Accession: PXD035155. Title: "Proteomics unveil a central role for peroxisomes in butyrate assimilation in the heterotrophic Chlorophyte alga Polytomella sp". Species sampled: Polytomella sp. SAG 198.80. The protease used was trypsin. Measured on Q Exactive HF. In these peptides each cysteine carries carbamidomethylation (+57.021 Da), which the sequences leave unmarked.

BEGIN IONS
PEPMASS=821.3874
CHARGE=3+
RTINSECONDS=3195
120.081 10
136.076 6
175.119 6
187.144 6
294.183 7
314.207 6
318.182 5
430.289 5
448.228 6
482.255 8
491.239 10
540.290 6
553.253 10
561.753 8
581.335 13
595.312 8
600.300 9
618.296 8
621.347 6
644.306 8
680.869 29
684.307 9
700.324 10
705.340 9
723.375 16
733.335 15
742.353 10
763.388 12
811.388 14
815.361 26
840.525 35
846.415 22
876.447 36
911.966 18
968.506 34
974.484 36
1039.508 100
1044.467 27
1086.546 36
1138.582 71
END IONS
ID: KCEIMALQMAELTQDFENYK
Estimated confidence: 0.90
PTMs: only the fixed ones
Formula: C106H168N26O35S3
Theoretical neutral mass: 2461.1328 Da
Matched intensity: 25%
Bond coverage: 7 of 19
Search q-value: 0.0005
What each peak is:
- immonium F, 120.081
- immonium Y, 136.076
- y4, 553.253
- b11-H2O++, 644.306
- y5, 700.324
- a6, 705.340
- b6, 733.335
- y6, 815.361
- b7, 846.415
- b8, 974.484
- y8, 1044.467